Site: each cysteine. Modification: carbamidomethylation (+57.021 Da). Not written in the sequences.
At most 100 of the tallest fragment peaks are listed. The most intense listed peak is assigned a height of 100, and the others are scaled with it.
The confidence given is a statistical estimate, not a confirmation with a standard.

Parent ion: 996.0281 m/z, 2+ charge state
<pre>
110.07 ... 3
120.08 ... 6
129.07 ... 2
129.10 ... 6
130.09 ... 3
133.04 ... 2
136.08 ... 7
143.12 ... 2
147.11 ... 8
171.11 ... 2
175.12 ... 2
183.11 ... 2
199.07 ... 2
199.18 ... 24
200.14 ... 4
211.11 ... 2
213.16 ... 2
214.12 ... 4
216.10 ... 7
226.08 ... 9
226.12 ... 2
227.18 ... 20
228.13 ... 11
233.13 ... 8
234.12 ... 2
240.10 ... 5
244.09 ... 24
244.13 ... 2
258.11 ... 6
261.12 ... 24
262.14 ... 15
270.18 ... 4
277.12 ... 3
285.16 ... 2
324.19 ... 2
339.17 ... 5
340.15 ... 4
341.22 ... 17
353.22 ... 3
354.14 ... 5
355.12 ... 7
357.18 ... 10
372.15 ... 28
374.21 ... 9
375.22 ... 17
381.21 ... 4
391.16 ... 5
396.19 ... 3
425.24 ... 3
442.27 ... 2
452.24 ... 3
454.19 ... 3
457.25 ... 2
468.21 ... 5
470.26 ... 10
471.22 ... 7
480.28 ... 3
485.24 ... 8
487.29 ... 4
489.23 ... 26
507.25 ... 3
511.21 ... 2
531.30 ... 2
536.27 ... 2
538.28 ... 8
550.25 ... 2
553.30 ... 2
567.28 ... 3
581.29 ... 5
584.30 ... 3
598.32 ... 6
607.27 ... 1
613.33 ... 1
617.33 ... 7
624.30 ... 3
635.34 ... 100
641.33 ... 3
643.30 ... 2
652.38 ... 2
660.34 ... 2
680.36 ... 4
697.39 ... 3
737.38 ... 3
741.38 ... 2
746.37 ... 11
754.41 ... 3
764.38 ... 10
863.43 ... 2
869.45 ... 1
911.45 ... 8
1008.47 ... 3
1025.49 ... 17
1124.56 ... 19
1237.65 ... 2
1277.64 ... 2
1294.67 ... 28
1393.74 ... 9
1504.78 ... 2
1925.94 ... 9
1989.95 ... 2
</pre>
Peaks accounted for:
ion	m/z
immonium F	120.08
y1-H2O	129.10
y1-NH3	130.09
immonium Y	136.08
int GI-CO	143.12
y1	147.11
int GI	171.11
a2	199.18
int LN-CO	200.14
int IV	213.16
int VN	214.12
int NE-CO	216.10
int NE-H2O	226.08
b2	227.18
int LN	228.13
int PY-CO	233.13
int EQ-H2O	240.10
int NE	244.09
y2-H2O	244.13
int EQ	258.11
int PY	261.12
y2	262.14
int VGI	270.18
int FE	277.12
int QVG	285.16
b3-NH3	324.19
int LNE-H2O	339.17
b3	341.22
int NEQ-H2O	354.14
int LNE	357.18
int NEQ	372.15
int PYL	374.21
y3	375.22
int NFE	391.16
a4	442.27
b4	470.26
int NEQV	471.22
int LNEQ	485.24
int PYLD	489.23
y4	538.28
b5-NH3	581.29
b5	598.32
y5-H2O	617.33
y5	635.34
b6-NH3	680.36
b6	697.39
b7-NH3	737.38
y6-H2O	746.37
b7	754.41
y6	764.38
y7	911.45
y8-NH3	1008.47
y8	1025.49
y9	1124.56
y10	1237.65
y11-NH3	1277.64
y11	1294.67
y12	1393.74
y13-NH3	1504.78
Rank 1: LLNEQVGIVNFEPYLDK
Estimated confidence: secure
PTMs: none
Molecular formula: C92H143N21O28
Precursor mass error: +0.3 ppm
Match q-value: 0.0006
Neutral mass: 1990.042 Da
Residues the ladder does not order: none

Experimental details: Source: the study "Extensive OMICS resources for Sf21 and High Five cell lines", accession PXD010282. Species in the dataset: Spodoptera frugiperda and Trichoplusia ni. Experimental condition: strain: Sf21; material: cells; extract: tryptic peptides, high pH reversed-phase prefractionated; method: MaxQuant Andromeda peak list, HCD FTMS. Proteins were subjected to digestion with trypsin. Processing: isotope clusters collapsed and converted to charge 1; other peaks left as measured.